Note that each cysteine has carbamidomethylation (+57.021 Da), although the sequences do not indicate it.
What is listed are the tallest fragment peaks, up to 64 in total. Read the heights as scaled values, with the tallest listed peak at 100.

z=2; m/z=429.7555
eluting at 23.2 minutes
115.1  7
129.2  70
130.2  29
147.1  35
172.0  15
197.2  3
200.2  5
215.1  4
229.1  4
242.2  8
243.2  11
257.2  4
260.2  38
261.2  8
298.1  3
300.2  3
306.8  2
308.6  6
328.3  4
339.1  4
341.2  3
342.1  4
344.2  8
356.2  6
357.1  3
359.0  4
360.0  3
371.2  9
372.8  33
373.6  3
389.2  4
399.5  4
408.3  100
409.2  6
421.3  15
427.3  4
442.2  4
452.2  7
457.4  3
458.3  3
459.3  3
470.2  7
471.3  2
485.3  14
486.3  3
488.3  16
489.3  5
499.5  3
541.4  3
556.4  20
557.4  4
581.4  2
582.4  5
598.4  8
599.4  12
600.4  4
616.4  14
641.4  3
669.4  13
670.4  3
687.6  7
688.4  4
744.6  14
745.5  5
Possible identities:
- (carb)-AGAKVELK - 0.90
Molecular formula: C37H67N11O12 | Precursor error: -0.7 ppm | Share of listed intensity explained: 49% | Cleavages seen: 7 of 7 | From protein: Large ribosomal subunit protein bL12 (rplL, A9W8N7) | Organism: Methylorubrum extorquens
Peak labels: {"y1": 147.1, "y2": 260.2, "y3": 389.2, "y4": 488.3, "y5": 616.4, "y7": 744.6, "y7++": 372.8, "b1": 115.1, "b2": 172.0, "b3": 243.2, "b4": 371.2, "b6": 599.4, "y1-H2O": 129.2, "y5-H2O": 598.4, "y6-H2O": 669.4, "b5-H2O": 452.2, "b6-H2O": 581.4, "a3": 215.1, "y4 isotope": 489.3, "b6 isotope": 600.4, "y7 isotope": 745.5}

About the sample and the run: Sample from Methylorubrum extorquens PA1. Recorded for this sample: strain: PA1; material: bacterial cells; setting: in planta (Arabidopsis thaliana phyllosphere). Proteins were digested with trypsin. The spectra come from Orbitrap Fusion, and fragmentation was by HCD. Low-resolution MS/MS; allow 0.5 m/z on fragment masses.